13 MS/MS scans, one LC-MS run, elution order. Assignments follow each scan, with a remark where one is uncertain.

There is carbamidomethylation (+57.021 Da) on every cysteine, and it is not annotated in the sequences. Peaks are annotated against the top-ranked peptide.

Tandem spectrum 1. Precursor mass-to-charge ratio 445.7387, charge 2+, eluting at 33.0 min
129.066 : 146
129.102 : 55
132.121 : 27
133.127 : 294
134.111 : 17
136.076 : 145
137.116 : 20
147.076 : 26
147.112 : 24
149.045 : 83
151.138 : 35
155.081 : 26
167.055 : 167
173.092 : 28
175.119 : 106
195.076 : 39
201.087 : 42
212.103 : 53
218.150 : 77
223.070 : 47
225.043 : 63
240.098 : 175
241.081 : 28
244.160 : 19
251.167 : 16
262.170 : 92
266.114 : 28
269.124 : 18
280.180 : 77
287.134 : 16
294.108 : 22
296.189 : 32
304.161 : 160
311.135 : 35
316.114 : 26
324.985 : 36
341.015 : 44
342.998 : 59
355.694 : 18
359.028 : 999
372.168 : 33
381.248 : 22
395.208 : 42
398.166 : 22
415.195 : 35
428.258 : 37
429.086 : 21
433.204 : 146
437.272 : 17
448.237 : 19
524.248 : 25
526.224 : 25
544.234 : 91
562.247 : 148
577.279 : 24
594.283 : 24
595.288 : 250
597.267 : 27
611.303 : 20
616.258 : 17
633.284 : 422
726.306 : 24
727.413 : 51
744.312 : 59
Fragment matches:
ion	m/z
y1 +K(+4)	151.138
y2 +E	280.180
y3 +D	395.208
y4 +E	524.248
y5 +A	595.288
y6 +K(+4)	727.413
b2 +YK(+4)	296.189
b5 +AED	611.303
y1-18	133.127
y1-17	134.111
y2-18	262.170
y5-18	577.279
y6-17^2	355.694
immonium Y	136.076
Rank 1: YK(+4)AEDEK(+4)
Confidence: 0.99
Chemical formula: C38H51[2H]8N9O15; Intensity explained: 22%; Bonds covered: 6 of 6; Protein: Heat shock cognate 71 kDa protein (HSPA8, P11142); Residues: 525-531; Precursor neutral mass: 889.463 Da

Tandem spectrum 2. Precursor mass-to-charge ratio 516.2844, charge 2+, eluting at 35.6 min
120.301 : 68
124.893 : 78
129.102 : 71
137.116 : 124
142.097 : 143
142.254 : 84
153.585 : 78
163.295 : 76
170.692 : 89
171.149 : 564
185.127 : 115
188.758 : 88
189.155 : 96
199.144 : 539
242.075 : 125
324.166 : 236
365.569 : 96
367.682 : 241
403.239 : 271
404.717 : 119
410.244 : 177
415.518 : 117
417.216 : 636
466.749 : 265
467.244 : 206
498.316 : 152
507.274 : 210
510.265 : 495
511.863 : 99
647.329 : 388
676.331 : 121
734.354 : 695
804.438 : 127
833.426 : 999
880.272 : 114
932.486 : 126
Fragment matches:
ion	m/z
y1 +R(+10)	185.127
y4 +STH	510.265
y5 +H	647.329
y5^2	324.166
y6 +S	734.354
y6^2	367.682
y7 +V	833.426
y7^2	417.216
y8 +V	932.486
y8^2	466.749
b2 +VV	199.144
a2	171.149
parent-18^2	507.274
Rank 1: VVVSHSTHR(+10)
Confidence: 0.99
Chemical formula: C37[13C]6H72N12[15N]4O13; Intensity explained: 67%; Bonds covered: 6 of 8; Protein: Eukaryotic translation initiation factor 3 subunit M (EIF3M, Q7L2H7); Residues: 332-340; Precursor neutral mass: 1030.554 Da

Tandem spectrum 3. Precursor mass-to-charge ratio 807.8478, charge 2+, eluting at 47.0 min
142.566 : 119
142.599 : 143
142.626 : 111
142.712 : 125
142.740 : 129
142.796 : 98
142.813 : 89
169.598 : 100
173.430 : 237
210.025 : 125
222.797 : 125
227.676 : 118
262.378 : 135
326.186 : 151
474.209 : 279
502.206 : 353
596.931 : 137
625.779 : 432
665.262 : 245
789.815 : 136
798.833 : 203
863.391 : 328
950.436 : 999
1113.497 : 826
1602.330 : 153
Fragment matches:
ion	m/z
y8	863.391
y9 +S	950.436
y10 +Y	1113.497
y11^2 +H	625.779
b5	502.206
b6 +Y	665.262
a5	474.209
parent-18^2	798.833
Rank 1: YGGSHYSSSGYSNSR(+6)
Confidence: 0.90
Chemical formula: C61[13C]6H93N21O26; Intensity explained: 62%; Bonds covered: 4 of 14; Protein: Serine/arginine-rich splicing factor 8 (SRSF8, Q9BRL6); Residues: 185-199; Precursor neutral mass: 1613.681 Da

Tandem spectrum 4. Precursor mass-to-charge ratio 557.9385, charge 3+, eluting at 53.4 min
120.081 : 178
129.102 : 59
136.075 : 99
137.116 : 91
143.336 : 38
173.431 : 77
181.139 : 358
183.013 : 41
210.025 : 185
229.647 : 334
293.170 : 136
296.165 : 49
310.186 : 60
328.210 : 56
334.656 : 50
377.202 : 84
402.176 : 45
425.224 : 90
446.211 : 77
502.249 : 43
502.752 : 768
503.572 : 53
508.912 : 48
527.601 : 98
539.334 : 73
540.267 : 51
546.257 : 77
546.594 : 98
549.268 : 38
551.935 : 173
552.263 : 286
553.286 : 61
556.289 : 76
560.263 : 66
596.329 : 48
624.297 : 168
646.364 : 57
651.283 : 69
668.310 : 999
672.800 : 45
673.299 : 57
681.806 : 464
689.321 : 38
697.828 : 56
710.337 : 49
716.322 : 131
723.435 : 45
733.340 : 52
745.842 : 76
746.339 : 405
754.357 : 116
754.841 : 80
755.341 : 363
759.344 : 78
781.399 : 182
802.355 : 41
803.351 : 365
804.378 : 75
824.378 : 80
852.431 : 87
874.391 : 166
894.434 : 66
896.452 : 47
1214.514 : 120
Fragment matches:
ion	m/z
y1 +R(+6)	181.139
y2 +D	296.165
y3^2 +R(+6)	229.647
y5 +CD	733.340
y7^2 +AS	446.211
y8^2 +L	502.752
y9^2 +D	560.263
y10^2 +Q	624.297
y11^2 +D	681.806
y12^3 +R(+6)	508.912
b3 +FR(+6)D	425.224
b4 +Q	553.286
b5 +D	668.310
b5^2	334.656
b6 +L	781.399
b7 +A	852.431
b10 +SCD	1214.514
b12^2 +R(+6)D	746.339
y4-17	556.289
y5-17	716.322
y6-18	802.355
y6-17	803.351
y6-17^2	402.176
y7-17	874.391
y11-18^2	672.800
y11-17^2	673.299
y12-17^2	754.357
b2-17	293.170
b5-17	651.283
parent-18^3	551.935
parent-17^3	552.263
immonium F	120.081
Rank 1: FR(+6)DQDLASCDR(+6)DR(+6)
Confidence: 0.99
Chemical formula: C47[13C]18H104N24O25S; Intensity explained: 72%; Bonds covered: 11 of 12; Protein: Putative RNA-binding protein Luc7-like 2 (LUC7L2, Q9Y383); Residues: 340-352; Precursor neutral mass: 1670.794 Da

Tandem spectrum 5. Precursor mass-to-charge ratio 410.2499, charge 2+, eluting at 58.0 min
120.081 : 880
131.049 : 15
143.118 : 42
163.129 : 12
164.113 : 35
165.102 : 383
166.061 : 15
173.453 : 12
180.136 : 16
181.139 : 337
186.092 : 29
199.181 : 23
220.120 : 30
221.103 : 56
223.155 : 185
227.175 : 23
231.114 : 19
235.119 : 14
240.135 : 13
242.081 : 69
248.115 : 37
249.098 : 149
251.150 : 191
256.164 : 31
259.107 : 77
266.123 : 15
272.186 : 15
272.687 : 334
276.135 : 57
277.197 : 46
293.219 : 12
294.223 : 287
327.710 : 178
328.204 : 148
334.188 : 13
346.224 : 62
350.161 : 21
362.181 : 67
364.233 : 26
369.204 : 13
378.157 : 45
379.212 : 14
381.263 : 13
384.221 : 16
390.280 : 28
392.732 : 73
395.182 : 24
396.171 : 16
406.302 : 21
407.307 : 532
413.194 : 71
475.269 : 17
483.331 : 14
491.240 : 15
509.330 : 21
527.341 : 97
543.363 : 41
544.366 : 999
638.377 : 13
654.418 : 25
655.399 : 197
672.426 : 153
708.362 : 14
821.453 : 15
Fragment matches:
ion	m/z
y1 +R(+6)	181.139
y2 +F	328.204
b2 +HL	251.150
b4 +AG	379.212
y1-18	163.129
y1-17	164.113
a2	223.155
immonium F	120.081
Rank 1: HLAGLFR(+6)
Confidence: 0.35
Precursor neutral mass: 818.485 Da

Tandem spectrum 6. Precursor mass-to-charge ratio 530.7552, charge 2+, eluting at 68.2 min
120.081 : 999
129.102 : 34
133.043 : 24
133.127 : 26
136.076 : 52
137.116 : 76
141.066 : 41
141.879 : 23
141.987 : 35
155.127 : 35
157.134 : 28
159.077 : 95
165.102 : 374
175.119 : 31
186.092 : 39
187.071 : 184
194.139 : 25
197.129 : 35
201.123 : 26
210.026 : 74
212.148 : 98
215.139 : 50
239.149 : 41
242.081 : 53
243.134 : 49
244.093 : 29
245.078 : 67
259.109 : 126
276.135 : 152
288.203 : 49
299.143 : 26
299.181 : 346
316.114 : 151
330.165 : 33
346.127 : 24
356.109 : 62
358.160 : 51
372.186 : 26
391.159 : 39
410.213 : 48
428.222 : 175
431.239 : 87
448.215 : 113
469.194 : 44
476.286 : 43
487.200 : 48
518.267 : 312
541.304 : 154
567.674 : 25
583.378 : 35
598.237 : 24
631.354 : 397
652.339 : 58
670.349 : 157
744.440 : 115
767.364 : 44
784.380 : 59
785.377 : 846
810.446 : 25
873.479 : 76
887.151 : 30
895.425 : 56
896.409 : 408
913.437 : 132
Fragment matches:
ion	m/z
y1 +K(+8)	155.127
y2 +G	212.148
y3 +S	299.181
y4 +E	428.222
y5 +L	541.304
y6 +E	670.349
y7 +D	785.377
y8 +Q	913.437
b2 +FQ	276.135
b3 +D	391.159
y1-18	137.116
y2-18	194.139
y4-18	410.213
y6-18	652.339
y7-18	767.364
y8-18	895.425
y8-17	896.409
y8-18^2	448.215
b2-17	259.109
internal EL-28	215.139
internal EL	243.134
internal QD	244.093
internal DE	245.078
internal LES	330.165
internal DEL	358.160
internal DELE	487.200
immonium F	120.081
Rank 1: FQDELESGK(+8)
Confidence: 0.99
Chemical formula: C39[13C]6H69N9[15N]2O18; Intensity explained: 61%; Bonds covered: 8 of 8; Protein: U2 snRNP-associated SURP motif-containing protein (U2SURP, O15042); Residues: 854-862; Precursor neutral mass: 1059.496 Da

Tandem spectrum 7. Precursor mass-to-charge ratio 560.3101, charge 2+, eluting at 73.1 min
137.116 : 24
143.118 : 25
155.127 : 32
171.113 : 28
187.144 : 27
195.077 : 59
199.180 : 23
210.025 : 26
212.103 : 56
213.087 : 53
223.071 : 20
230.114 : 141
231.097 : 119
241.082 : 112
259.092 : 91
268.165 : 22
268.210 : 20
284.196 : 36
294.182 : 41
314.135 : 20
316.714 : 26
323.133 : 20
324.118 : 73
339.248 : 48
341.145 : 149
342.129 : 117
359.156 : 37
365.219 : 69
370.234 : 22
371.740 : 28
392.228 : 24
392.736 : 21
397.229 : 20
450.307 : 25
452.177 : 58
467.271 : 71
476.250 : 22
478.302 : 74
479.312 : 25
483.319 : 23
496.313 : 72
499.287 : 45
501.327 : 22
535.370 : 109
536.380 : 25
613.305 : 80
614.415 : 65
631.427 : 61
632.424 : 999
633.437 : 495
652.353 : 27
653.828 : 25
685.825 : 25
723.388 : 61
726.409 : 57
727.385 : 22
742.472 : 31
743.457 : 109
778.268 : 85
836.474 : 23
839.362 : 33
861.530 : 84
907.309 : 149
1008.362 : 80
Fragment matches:
ion	m/z
y1 +K(+8)	155.127
y2 +L	268.210
y3 +A	339.248
y5 +PV	535.370
y6 +P	632.424
y6^2	316.714
y8 +TQ	861.530
b2 +EE	259.092
y1-18	137.116
y7-17	743.457
b2-18	241.082
b3-18	342.129
a2	231.097
internal PVA	268.165
internal VAL	284.196
internal PPV	294.182
internal ETQ-18	341.145
internal ETQ	359.156
internal PPVA	365.219
internal PPVAL	478.302
Rank 1: EETQPPVALK(+8)
Confidence: 0.99
Chemical formula: C43[13C]6H82N10[15N]2O17; Intensity explained: 49%; Bonds covered: 6 of 9; Protein: SERPINE1 mRNA-binding protein 1 (SERBP1, Q8NC51); Residues: 93-102; Precursor neutral mass: 1118.606 Da

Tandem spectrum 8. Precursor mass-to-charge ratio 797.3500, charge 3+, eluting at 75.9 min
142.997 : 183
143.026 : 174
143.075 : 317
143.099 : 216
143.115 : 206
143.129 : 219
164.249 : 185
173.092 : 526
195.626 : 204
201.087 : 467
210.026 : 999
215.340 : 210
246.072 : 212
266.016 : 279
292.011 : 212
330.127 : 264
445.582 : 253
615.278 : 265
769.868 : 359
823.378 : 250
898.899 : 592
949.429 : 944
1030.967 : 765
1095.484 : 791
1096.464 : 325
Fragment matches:
ion	m/z
y13^2	769.868
y15^2 +EE	898.899
y16^2 +T	949.429
y17^2 +Y	1030.967
y18^2 +E	1095.484
b2 +AE	201.087
b3 +E	330.127
a2	173.092
Rank 1: AEEYTEETEER(+6)EESTTGFDK(+4)
Confidence: 0.90
Chemical formula: C92[13C]6H142[2H]4N24O45; Intensity explained: 50%; Bonds covered: 5 of 19; Protein: Thyroid hormone receptor-associated protein 3 (THRAP3, Q9Y2W1); Residues: 792-811; Precursor neutral mass: 2389.028 Da

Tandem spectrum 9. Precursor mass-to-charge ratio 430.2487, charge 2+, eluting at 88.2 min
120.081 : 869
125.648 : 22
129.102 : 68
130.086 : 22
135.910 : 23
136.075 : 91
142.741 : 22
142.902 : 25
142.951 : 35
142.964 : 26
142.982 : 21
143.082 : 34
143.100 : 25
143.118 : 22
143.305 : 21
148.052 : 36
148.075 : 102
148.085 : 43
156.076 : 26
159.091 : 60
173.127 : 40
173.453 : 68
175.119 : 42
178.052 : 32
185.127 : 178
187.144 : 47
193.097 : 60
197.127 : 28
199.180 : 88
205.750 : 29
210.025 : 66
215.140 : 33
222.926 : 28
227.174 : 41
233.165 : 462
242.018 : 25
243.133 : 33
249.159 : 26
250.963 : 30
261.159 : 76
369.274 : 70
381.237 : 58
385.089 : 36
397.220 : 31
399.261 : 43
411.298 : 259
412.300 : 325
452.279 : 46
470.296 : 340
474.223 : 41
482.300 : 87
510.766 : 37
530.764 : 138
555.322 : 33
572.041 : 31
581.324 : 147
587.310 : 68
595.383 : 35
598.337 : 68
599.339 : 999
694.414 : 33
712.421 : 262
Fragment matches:
ion	m/z
y1 +R(+10)	185.127
y3 +TL	399.261
y4 +A	470.296
y5 +E	599.339
y6 +L	712.421
b2 +FL	261.159
y5-18	581.324
y6-18	694.414
a2	233.165
internal TL-28	187.144
internal TL-18	197.127
internal TL	215.140
internal LE	243.133
immonium F	120.081
Rank 1: FLEATLR(+10)
Confidence: 0.99
Chemical formula: C33[13C]6H64N6[15N]4O11; Intensity explained: 57%; Bonds covered: 5 of 6; Protein: Glutaminyl-peptide cyclotransferase-like protein (QPCTL, Q9NXS2); Residues: 118-124; Precursor neutral mass: 858.483 Da

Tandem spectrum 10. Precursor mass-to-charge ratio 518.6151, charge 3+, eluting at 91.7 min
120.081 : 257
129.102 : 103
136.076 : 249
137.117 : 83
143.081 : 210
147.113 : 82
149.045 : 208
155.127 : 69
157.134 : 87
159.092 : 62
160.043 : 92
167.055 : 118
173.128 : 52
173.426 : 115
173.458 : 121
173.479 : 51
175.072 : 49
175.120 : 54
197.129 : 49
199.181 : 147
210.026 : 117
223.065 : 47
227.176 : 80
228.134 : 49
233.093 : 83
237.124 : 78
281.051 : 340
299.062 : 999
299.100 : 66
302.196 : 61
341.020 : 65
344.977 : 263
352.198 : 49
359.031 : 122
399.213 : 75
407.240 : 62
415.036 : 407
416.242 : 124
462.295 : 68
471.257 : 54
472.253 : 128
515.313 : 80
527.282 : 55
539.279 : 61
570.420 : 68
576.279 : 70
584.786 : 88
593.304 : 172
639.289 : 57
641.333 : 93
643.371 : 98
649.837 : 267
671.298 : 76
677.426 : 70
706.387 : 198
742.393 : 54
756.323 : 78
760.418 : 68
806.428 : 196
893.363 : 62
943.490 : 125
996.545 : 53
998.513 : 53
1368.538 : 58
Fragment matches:
ion	m/z
y1 +K(+8)	155.127
y2 +F	302.196
y3 +N	416.242
y4 +V	515.313
y5 +Q	643.371
y6 +Y	806.428
y7 +H	943.490
y7^2	472.253
y9^2 +NQ	593.304
y10^2 +L	649.837
y11^2 +L	706.387
y11^3	471.257
b2 +AA	143.081
y1-18	137.117
y3-17	399.213
y9-17^2	584.786
y10-17^2	641.333
immonium F	120.081
immonium Y	136.076
Rank 1: AALLNQHYQVNFK(+8)
Confidence: 0.99
Chemical formula: C65[13C]6H108N18[15N]2O19; Intensity explained: 34%; Bonds covered: 10 of 12; Protein: Bifunctional glutamate/proline--tRNA ligase (EPRS1, P07814); Residues: 217-229; Precursor neutral mass: 1552.823 Da

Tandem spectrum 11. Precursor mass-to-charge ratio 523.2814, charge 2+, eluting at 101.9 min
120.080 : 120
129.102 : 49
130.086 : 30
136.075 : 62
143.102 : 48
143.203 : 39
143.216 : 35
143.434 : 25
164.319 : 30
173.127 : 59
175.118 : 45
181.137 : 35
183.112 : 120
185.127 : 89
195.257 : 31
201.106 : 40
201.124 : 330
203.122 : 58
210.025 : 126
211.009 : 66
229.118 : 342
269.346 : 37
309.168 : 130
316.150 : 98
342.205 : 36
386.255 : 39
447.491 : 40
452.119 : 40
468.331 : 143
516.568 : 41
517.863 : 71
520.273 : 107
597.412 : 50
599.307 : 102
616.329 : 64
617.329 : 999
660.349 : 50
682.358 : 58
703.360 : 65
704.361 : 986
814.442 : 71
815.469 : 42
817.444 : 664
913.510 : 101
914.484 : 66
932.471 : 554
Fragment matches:
ion	m/z
y1 +R(+10)	185.127
y4 +STF	520.273
y5 +P	617.329
y5^2	309.168
y6 +S	704.361
y7 +I	817.444
y8 +D	932.471
b2 +ID	229.118
b3 +I	342.205
a2	201.124
internal DIS	316.150
immonium F	120.080
Rank 1: IDISPSTFR(+10)
Confidence: 0.99
Chemical formula: C40[13C]6H74N8[15N]4O15; Intensity explained: 69%; Bonds covered: 6 of 8; Protein: Thyroid hormone receptor-associated protein 3 (THRAP3, Q9Y2W1); Residues: 679-687; Precursor neutral mass: 1044.548 Da

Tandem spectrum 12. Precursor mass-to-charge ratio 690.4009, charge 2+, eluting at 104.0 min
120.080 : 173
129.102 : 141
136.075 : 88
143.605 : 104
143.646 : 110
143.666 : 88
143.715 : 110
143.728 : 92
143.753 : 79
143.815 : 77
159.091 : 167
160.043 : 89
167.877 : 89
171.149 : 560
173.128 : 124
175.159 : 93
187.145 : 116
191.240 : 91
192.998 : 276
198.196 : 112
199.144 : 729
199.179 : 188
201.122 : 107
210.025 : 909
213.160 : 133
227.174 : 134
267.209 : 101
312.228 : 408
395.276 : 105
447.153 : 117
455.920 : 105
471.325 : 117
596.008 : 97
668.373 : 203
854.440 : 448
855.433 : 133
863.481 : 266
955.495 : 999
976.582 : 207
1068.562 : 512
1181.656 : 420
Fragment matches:
ion	m/z
y6	668.373
y8 +GE	854.440
y9 +T	955.495
y10 +L	1068.562
y11 +L	1181.656
b2 +VV	199.144
b3 +L	312.228
a2	171.149
internal LL-28	199.179
internal VL	213.160
internal LL	227.174
Rank 1: VVLLTGETSTDLK(+4)
Confidence: 0.80
Precursor neutral mass: 1378.787 Da

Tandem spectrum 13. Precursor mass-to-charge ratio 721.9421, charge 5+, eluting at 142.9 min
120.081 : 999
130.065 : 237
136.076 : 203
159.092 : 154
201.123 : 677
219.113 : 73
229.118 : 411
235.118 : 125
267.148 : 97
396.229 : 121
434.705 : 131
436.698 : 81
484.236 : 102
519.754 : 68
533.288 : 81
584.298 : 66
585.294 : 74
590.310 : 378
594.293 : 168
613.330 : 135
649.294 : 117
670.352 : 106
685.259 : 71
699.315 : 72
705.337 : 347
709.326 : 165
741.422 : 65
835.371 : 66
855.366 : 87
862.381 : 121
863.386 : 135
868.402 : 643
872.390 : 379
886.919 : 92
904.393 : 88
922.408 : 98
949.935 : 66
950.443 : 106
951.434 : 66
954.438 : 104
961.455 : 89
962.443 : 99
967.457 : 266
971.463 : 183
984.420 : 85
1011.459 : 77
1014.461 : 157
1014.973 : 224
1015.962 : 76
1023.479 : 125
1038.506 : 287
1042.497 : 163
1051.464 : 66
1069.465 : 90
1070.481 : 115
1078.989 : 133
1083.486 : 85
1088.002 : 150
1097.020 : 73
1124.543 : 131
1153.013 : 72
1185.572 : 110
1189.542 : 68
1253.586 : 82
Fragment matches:
ion	m/z
y4	396.229
y5 +H	533.288
y5^2	267.148
y6 +G	590.310
y7 +D	705.337
y8 +Y	868.402
y8^2	434.705
y9 +V	967.457
y9^2	484.236
y10 +A	1038.506
y10^2	519.754
y11 +F	1185.572
y19^2	1078.989
b2 +VE	229.118
b9	984.420
b10 +V	1083.486
y9-17	950.443
y19-17^2	1070.481
y23-17^2	1253.586
a2	201.123
internal FA	219.113
internal PH	235.118
internal PHGLED	649.294
immonium F	120.081
immonium Y	136.076
immonium W	159.092
Rank 1: VEMEDAHTAVVGIPHGLEDWSFFAVYDGHAGSR(+6)
Confidence: 0.90
Chemical formula: C155[13C]6H231N43O50S; Intensity explained: 58%; Bonds covered: 12 of 32; Protein: Protein phosphatase 1B (PPM1B, O75688); Residues: 34-66; Precursor neutral mass: 3604.674 Da

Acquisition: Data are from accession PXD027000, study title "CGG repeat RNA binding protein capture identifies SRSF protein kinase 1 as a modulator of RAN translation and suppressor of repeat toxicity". Source species: Homo sapiens. Conditions of this sample: strain: HEK293T; material: cells; extract: FLAG pull-down of PP7-tagged RNA. Peptides were produced with trypsin as the protease. The mass spectrometer used was Orbitrap Fusion, with HCD as the fragmentation method.